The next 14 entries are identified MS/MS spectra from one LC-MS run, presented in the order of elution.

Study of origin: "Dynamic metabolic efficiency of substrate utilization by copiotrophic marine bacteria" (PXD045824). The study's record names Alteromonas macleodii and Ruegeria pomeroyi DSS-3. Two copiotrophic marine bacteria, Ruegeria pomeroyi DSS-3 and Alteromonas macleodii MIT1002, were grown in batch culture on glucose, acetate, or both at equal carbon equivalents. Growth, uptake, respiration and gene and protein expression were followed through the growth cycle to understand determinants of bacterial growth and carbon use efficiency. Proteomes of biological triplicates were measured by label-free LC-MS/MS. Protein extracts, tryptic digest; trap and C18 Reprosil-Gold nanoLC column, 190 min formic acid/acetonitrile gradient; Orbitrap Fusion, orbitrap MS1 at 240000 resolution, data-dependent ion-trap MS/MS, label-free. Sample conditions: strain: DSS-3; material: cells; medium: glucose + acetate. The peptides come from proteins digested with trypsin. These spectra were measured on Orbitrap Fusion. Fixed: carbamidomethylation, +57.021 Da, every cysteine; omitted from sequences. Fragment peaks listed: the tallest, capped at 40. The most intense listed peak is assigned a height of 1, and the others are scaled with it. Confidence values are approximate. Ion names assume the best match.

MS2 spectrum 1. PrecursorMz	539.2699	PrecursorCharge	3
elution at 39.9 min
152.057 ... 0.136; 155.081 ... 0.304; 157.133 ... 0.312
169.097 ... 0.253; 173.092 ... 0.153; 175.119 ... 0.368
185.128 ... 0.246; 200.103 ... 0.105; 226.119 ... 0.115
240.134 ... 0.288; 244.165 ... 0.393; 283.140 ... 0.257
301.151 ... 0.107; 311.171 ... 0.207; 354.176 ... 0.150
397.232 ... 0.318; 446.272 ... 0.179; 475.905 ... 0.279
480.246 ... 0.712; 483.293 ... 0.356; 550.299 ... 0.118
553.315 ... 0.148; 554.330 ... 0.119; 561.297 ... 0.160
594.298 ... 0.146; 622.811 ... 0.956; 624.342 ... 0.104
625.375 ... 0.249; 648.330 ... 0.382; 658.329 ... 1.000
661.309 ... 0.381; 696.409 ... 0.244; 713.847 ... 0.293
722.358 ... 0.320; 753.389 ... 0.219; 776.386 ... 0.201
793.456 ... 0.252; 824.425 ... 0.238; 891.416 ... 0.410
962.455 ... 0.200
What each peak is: 175.119 = y1; 661.309 = y6; 480.246 = y9++; 594.298 = y11++; 622.811 = y12++; 658.329 = y13++; 722.358 = y14++; 173.092 = b2; 301.151 = b3; 713.847 = y14-NH3++; 155.081 = b2-H2O; 283.140 = b3-H2O; 354.176 = b4-H2O; 200.103 = int. QA; 226.119 = int. PGA
Best hit: ATQAGIDAARPGATCR (prob. 90%)
Backbone bonds with an ion: 7 of 15 | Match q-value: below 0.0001 | Protein's organism: Ruegeria pomeroyi

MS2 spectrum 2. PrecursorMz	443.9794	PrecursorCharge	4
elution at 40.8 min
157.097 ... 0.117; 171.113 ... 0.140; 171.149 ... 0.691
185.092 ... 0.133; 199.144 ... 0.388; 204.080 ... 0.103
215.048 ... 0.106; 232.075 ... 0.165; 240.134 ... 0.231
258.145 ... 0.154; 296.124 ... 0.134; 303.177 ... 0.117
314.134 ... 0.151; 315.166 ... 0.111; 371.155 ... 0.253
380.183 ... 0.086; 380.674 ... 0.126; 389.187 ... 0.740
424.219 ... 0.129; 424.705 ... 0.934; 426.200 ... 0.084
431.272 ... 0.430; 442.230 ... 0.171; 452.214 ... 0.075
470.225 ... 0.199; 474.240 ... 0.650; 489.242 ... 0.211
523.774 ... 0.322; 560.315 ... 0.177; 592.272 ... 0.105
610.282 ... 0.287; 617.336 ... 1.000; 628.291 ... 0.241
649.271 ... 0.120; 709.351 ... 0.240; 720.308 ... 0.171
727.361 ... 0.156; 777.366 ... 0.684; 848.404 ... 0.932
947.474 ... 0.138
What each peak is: 431.272 = y4; 560.315 = y5; 617.336 = y6; 777.366 = y7; 389.187 = y7++; 848.404 = y8; 424.705 = y8++; 947.474 = y9; 474.240 = y9++; 523.774 = y10++; 258.145 = b2; 442.230 = b4; 628.291 = b6; 727.361 = b7; 380.183 = y7-H2O++; 380.674 = y7-NH3++; 240.134 = b2-H2O; 424.219 = b4-H2O; 610.282 = b6-H2O; 709.351 = b7-H2O; 157.097 = int. GV; 171.113 = int. VA; 171.149 = int. VV-CO; 185.092 = int. PS; 199.144 = int. VV; 204.080 = int. AC-CO; 232.075 = int. AC; 296.124 = int. PSE-H2O; 314.134 = int. PSE; 371.155 = int. PSEG; 470.225 = int. PSEGV
Best hit: EKPSEGVVVACGEGARK (prob. 99%)
Backbone bonds with an ion: 10 of 16 | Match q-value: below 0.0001 | Protein's organism: Ruegeria pomeroyi

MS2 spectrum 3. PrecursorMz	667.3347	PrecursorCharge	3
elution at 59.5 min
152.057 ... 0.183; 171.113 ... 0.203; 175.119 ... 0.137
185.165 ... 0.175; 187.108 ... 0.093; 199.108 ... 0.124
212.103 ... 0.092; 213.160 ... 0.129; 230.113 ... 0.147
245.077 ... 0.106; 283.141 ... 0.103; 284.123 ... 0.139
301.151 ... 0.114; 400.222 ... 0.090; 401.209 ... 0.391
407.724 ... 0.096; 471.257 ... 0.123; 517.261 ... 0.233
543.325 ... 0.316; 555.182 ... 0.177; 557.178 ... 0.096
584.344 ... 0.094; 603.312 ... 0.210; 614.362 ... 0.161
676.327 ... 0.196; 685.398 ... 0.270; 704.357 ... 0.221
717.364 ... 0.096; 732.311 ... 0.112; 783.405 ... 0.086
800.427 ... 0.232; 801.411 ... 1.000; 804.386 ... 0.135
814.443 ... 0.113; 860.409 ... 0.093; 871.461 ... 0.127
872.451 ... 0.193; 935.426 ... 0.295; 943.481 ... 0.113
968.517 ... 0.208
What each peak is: 603.312 = y6; 704.357 = y7; 801.411 = y8; 401.209 = y8++; 872.451 = y9; 943.481 = y10; 171.113 = b2; 400.222 = b5; 471.257 = b6; 584.344 = b7; 685.398 = b8; 783.405 = y8-H2O; 199.108 = int. PT; 212.103 = int. TQ-H2O; 230.113 = int. TQ; 245.077 = int. DE; 301.151 = int. ASAA
Best hit: VASAAALTQDEAAPTGAQAEK (prob. 99%)
Backbone bonds with an ion: 10 of 20 | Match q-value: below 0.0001 | Protein's organism: Ruegeria pomeroyi

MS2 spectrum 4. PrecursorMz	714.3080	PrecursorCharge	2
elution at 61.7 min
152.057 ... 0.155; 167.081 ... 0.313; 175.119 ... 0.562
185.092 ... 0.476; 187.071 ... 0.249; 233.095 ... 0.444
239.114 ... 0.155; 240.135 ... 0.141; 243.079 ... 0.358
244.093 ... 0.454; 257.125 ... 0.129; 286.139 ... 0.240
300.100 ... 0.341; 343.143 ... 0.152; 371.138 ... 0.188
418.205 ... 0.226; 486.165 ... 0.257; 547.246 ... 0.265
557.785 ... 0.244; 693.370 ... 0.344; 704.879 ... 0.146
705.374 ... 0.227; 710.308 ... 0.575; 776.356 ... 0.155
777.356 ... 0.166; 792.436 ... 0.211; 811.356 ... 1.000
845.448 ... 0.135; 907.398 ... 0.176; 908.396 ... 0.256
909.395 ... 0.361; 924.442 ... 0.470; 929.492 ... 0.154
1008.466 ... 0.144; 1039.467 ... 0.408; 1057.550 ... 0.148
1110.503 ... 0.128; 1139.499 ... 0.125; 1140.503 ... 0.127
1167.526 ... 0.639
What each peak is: 175.119 = y1; 418.205 = y3; 547.246 = y4; 710.308 = y5; 811.356 = y6; 924.442 = y7; 1039.467 = y8; 1110.503 = y9; 1167.526 = y10; 243.079 = b2-H2O; 300.100 = b3-H2O; 371.138 = b4-H2O; 486.165 = b5-H2O; 233.095 = a2; 187.071 = int. AD; 244.093 = int. EN
Best hit: EMGADLTYENER (prob. 99%)
Backbone bonds with an ion: 9 of 11 | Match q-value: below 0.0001 | Protein's organism: Ruegeria pomeroyi

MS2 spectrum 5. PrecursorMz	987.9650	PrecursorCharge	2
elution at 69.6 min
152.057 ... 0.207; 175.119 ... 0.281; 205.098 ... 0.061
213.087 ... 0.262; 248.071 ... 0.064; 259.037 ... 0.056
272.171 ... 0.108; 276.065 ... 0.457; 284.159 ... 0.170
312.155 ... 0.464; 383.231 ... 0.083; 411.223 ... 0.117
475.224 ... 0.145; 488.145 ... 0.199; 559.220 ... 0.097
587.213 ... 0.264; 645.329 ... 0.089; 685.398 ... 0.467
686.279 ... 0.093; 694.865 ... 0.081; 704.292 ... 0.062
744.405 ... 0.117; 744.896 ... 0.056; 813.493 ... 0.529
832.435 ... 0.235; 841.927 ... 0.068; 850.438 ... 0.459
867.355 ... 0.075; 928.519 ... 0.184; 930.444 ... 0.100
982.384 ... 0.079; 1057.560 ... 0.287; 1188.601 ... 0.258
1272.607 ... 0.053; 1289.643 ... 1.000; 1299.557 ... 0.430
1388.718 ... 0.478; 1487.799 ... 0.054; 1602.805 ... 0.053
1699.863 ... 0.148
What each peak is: 175.119 = y1; 685.398 = y6; 813.493 = y7; 928.519 = y8; 1057.560 = y9; 1188.601 = y10; 1289.643 = y11; 645.329 = y11++; 1388.718 = y12; 694.865 = y12++; 1487.799 = y13; 744.405 = y13++; 1602.805 = y14; 1699.863 = y15; 850.438 = y15++; 930.444 = y16++; 276.065 = b2; 488.145 = b4; 587.213 = b5; 686.279 = b6; 841.927 = y15-NH3++; 248.071 = a2; 559.220 = a5; 213.087 = int. PD; 312.155 = int. PDV; 411.223 = int. PDVV
Best hit: DCPDVVTMEDKPSQVVR (prob. 99%)
Backbone bonds with an ion: 12 of 16 | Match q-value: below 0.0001 | Protein's organism: Ruegeria pomeroyi

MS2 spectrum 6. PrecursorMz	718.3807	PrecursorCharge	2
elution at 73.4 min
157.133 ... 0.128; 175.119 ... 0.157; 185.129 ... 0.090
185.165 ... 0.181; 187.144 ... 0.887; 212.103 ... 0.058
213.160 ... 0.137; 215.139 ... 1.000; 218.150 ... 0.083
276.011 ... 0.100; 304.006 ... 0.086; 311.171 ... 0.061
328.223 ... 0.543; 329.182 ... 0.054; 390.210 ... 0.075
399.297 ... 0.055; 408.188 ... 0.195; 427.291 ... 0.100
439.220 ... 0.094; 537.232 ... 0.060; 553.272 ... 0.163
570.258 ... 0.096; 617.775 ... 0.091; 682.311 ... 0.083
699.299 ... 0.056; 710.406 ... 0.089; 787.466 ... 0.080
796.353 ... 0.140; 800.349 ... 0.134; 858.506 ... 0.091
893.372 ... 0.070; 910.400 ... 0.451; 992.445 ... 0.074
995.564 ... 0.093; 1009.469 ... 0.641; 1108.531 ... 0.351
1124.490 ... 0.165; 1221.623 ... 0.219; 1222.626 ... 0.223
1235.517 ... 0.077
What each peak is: 175.119 = y1; 390.210 = y3; 553.272 = y4; 682.311 = y5; 796.353 = y6; 910.400 = y7; 1009.469 = y8; 1108.531 = y9; 1221.623 = y10; 215.139 = b2; 328.223 = b3; 427.291 = b4; 893.372 = y7-NH3; 992.445 = y8-NH3; 187.144 = a2; 399.297 = a4; 185.165 = int. LV-CO; 213.160 = int. LV; 1222.626 = y10 iso1
Best hit: TLLVVNNEYTNR (prob. 99%)
Backbone bonds with an ion: 9 of 11 | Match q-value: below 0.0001 | Protein's organism: Ruegeria pomeroyi
Apparently also in the isolation window: QTVIHAALASGGLAK (2+), giving 218.150 = y2; 329.182 = b3; 787.466 = y9; 858.506 = y10; 995.564 = y11

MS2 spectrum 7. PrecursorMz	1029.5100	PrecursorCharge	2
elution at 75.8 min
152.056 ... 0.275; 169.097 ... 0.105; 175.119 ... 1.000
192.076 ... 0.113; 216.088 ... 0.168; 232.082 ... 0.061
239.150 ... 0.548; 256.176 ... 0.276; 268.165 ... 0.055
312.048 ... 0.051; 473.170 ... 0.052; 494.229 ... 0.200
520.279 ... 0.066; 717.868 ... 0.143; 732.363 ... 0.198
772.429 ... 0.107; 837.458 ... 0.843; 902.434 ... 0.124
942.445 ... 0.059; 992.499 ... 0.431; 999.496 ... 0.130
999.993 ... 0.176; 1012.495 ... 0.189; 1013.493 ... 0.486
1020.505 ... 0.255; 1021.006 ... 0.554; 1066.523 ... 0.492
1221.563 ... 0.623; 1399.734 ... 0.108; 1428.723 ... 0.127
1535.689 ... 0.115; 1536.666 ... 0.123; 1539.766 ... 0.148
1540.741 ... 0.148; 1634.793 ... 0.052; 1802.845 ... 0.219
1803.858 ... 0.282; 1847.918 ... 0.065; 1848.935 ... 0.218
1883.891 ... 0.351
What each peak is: 175.119 = y1; 494.229 = y4; 992.499 = y8; 1221.563 = y11; 1535.689 = y14; 1802.845 = y17; 256.176 = b2; 837.458 = b8; 1066.523 = b11; 1883.891 = b18; 942.445 = b18++; 239.150 = b2-NH3; 1020.505 = parent-H2O++; 1021.006 = parent-NH3++; 169.097 = int. PA; 268.165 = int. PAV; 1803.858 = y17 iso1
Best hit: VRPAVAQDGGDITFHGFDR (prob. 90%)
Backbone bonds with an ion: 6 of 18 | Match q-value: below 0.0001 | Protein's organism: Ruegeria pomeroyi

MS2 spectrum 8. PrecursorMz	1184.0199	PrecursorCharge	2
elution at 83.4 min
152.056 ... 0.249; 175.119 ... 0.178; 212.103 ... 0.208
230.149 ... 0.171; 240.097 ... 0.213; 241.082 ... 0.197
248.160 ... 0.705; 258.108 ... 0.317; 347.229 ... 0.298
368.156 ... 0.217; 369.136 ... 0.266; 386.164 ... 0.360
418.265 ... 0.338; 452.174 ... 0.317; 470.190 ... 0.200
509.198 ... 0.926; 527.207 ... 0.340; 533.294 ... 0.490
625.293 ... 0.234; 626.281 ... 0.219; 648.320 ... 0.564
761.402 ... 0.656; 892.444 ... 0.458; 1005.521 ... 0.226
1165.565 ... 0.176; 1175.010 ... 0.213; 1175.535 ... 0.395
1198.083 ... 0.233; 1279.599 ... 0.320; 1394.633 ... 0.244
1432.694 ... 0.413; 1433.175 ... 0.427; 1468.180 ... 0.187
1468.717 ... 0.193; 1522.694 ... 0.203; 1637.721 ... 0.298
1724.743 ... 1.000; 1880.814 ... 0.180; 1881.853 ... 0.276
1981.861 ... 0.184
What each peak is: 248.160 = y2; 347.229 = y3; 418.265 = y4; 533.294 = y5; 648.320 = y6; 761.402 = y7; 892.444 = y8; 1005.521 = y9; 1165.565 = y10; 1279.599 = y11; 1394.633 = y12; 1522.694 = y13; 1637.721 = y14; 1724.743 = y15; 1880.814 = y17; 1981.861 = y18; 258.108 = b2; 386.164 = b3; 230.149 = y2-H2O; 240.097 = b2-H2O; 241.082 = b2-NH3; 368.156 = b3-H2O; 369.136 = b3-NH3; 470.190 = b4-NH3; 527.207 = b5-NH3; 625.293 = b6-H2O; 626.281 = b6-NH3; 1175.010 = parent-H2O++
Best hit: QEQTGVSDQDNCLMLDDAVTK (prob. 99%)
Backbone bonds with an ion: 17 of 20 | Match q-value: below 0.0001 | Protein's organism: Ruegeria pomeroyi

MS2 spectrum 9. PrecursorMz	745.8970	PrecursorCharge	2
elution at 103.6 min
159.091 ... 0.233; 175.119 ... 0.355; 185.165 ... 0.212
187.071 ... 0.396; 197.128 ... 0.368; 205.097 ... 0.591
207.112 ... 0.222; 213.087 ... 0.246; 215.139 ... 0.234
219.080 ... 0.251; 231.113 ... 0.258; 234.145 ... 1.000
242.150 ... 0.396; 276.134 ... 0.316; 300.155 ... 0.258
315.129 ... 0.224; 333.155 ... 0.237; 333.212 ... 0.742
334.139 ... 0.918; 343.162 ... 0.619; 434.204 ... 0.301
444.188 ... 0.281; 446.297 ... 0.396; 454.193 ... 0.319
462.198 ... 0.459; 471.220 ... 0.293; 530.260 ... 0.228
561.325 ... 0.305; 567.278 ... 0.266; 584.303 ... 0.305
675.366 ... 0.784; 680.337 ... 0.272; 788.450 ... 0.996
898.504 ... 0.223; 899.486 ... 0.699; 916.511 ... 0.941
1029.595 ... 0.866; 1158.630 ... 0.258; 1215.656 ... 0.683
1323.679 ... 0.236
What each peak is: 234.145 = y2; 333.212 = y3; 446.297 = y4; 561.325 = y5; 675.366 = y6; 788.450 = y7; 916.511 = y8; 1029.595 = y9; 1158.630 = y10; 1215.656 = y11; 276.134 = b3; 333.155 = b4; 462.198 = b5; 898.504 = y8-H2O; 899.486 = y8-NH3; 444.188 = b5-H2O; 434.204 = a5; 187.071 = int. GE; 205.097 = int. FG; 242.150 = int. IQ; 300.155 = int. GEI; 334.139 = int. FGE; 343.162 = int. LND; 471.220 = int. QLND
Best hit: GAFGEIQLNDIVSK (prob. 99%)
Backbone bonds with an ion: 10 of 13 | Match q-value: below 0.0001 | Protein's organism: Ruegeria pomeroyi

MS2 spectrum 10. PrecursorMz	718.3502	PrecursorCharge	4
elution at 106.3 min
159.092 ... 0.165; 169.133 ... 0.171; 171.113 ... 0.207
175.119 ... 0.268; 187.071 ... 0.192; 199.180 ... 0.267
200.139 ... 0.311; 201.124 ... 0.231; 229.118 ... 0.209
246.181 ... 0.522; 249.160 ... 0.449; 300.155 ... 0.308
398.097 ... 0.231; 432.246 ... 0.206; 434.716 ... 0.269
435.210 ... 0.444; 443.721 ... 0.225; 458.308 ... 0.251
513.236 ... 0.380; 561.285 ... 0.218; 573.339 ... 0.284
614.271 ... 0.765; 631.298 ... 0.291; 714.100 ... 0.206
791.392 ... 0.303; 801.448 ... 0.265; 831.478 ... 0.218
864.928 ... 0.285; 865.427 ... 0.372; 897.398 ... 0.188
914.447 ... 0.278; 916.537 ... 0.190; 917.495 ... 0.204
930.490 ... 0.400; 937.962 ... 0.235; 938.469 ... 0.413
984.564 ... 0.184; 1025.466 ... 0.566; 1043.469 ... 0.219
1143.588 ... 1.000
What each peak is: 246.181 = y2; 432.246 = y4; 561.285 = y5; 917.495 = y9; 1143.588 = y11; 791.392 = y15++; 864.928 = y16++; 631.298 = b5; 1043.469 = b8; 614.271 = b5-NH3; 897.398 = b7-NH3; 1025.466 = b8-H2O; 513.236 = b8-H2O++; 714.100 = parent-NH3++++; 187.071 = int. EG; 201.124 = int. TV; 229.118 = int. EV; 159.092 = immonium W; 865.427 = y16++ iso1
Best hit: QTMRNPWEVFAETHPEGTVVEGEVK (prob. 90%)
Backbone bonds with an ion: 9 of 24 | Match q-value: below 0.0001 | Protein's organism: Ruegeria pomeroyi

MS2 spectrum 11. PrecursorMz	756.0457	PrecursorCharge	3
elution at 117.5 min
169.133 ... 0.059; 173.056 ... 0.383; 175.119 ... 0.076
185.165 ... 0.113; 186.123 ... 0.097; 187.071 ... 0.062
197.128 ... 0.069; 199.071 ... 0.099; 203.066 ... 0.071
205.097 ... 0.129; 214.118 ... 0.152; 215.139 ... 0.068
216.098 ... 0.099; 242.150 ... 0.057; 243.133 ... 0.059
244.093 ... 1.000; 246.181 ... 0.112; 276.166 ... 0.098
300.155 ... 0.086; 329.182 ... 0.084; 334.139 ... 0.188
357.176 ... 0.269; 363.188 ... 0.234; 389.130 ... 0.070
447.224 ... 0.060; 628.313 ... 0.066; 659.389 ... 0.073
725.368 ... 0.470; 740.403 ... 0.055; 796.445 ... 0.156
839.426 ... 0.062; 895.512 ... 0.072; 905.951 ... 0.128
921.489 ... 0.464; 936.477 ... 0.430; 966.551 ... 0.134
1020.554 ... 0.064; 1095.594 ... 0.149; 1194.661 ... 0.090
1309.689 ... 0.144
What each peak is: 246.181 = y2; 659.389 = y5; 796.445 = y6; 895.512 = y7; 966.551 = y8; 1095.594 = y9; 1194.661 = y10; 1309.689 = y11; 740.403 = y13++; 905.951 = y16++; 173.056 = b2; 244.093 = b3; 357.176 = b4; 216.098 = a3; 329.182 = a4; 187.071 = int. EG; 203.066 = int. SD; 242.150 = int. GAL; 300.155 = int. EGL; 389.130 = int. SDEG
Best hit: DGALVSDEGLDVEAVHNWIVK (prob. 90%)
Backbone bonds with an ion: 13 of 20 | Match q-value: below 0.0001 | Protein's organism: Ruegeria pomeroyi
Apparently also in the isolation window: FGELLDELAAGKVPVPGPQNGR (3+), giving 175.119 = y1; 205.097 = b2; 334.139 = b3; 447.224 = b4; 628.313 = y6; 725.368 = y7; 921.489 = y9; 1020.554 = y10

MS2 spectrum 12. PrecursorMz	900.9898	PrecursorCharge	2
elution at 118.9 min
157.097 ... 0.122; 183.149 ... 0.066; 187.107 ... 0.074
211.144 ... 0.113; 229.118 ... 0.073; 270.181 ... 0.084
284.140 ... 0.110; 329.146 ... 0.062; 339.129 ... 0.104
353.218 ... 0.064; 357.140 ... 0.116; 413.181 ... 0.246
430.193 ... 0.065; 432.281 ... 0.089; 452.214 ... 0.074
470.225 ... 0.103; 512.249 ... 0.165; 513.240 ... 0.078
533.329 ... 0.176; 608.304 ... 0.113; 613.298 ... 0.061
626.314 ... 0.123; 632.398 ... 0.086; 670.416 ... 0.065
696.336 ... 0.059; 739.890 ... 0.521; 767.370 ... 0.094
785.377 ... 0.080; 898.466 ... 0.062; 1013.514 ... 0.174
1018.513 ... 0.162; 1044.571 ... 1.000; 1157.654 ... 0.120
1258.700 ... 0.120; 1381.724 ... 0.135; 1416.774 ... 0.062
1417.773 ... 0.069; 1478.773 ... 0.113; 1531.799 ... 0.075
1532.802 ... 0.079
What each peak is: 432.281 = y4; 533.329 = y5; 632.398 = y6; 1044.571 = y9; 1157.654 = y10; 1258.700 = y11; 1416.774 = y13; 1531.799 = y14; 157.097 = b2; 270.181 = b3; 626.314 = b7-H2O; 413.181 = int. PWE; 512.249 = int. PWEV; 613.298 = int. PWEVT; 1417.773 = y13 iso1; 1532.802 = y14 iso1
Best hit: GVIDGTTIPWEVTTALK (prob. 99%)
Backbone bonds with an ion: 9 of 16 | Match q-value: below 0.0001 | Protein's organism: Ruegeria pomeroyi

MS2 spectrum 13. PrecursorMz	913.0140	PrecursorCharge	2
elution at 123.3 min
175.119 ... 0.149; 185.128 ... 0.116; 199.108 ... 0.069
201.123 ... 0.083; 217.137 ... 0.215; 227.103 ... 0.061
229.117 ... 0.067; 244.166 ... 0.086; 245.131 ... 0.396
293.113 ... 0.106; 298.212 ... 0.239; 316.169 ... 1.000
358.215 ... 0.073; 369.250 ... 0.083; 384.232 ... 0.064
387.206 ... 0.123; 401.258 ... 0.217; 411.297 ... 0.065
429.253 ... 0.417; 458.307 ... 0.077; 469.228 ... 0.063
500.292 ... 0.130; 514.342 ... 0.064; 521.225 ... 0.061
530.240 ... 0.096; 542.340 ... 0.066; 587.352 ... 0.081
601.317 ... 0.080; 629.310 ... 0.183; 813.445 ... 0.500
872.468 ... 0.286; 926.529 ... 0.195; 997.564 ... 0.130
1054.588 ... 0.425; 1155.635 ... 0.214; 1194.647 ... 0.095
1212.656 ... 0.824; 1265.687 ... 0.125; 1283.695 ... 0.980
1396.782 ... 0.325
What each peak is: 175.119 = y1; 458.307 = y4; 587.352 = y5; 813.445 = y7; 926.529 = y8; 997.564 = y9; 1054.588 = y10; 1155.635 = y11; 1212.656 = y12; 1283.695 = y13; 1396.782 = y14; 245.131 = b2; 316.169 = b3; 429.253 = b4; 542.340 = b5; 1194.647 = y12-H2O; 1265.687 = y13-H2O; 217.137 = a2; 401.258 = a4; 514.342 = a5; 185.128 = int. LA; 199.108 = int. PE-CO; 227.103 = int. PE; 298.212 = int. LAL; 369.250 = int. ALIA; 411.297 = int. LALI; 469.228 = int. LPEE
Best hit: MLALIAGTGALPEELVAR (prob. 99%)
Backbone bonds with an ion: 13 of 17 | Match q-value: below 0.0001 | Protein's organism: Ruegeria pomeroyi

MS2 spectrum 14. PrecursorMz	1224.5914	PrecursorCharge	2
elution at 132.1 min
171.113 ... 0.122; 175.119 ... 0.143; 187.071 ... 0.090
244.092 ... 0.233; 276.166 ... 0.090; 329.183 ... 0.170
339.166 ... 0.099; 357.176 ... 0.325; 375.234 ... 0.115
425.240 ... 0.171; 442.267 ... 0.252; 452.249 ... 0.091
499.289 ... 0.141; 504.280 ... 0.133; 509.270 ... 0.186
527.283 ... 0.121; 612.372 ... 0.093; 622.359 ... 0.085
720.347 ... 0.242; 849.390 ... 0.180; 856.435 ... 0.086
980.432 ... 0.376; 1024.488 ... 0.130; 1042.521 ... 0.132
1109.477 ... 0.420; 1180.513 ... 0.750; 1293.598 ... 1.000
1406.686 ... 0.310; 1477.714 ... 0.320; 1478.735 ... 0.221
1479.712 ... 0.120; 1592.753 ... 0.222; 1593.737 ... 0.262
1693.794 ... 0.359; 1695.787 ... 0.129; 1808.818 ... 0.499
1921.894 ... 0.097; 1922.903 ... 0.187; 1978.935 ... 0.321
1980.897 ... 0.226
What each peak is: 175.119 = y1; 276.166 = y2; 375.234 = y3; 504.280 = y4; 720.347 = y6; 849.390 = y7; 980.432 = y8; 1109.477 = y9; 1180.513 = y10; 1293.598 = y11; 1406.686 = y12; 1477.714 = y13; 1592.753 = y14; 1693.794 = y15; 1808.818 = y16; 1921.894 = y17; 1978.935 = y18; 171.113 = b2; 357.176 = b4; 527.283 = b6; 856.435 = b9; 339.166 = b4-H2O; 452.249 = b5-H2O; 509.270 = b6-H2O; 622.359 = b7-H2O; 1024.488 = b11-H2O; 329.183 = a4; 499.289 = a6; 187.071 = int. GE; 244.092 = int. GEG; 1922.903 = y17 iso1
Best hit: IGEGLGLDTDAILAEMESEEVTR (prob. 99%)
Backbone bonds with an ion: 19 of 22 | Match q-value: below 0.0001 | Protein's organism: Ruegeria pomeroyi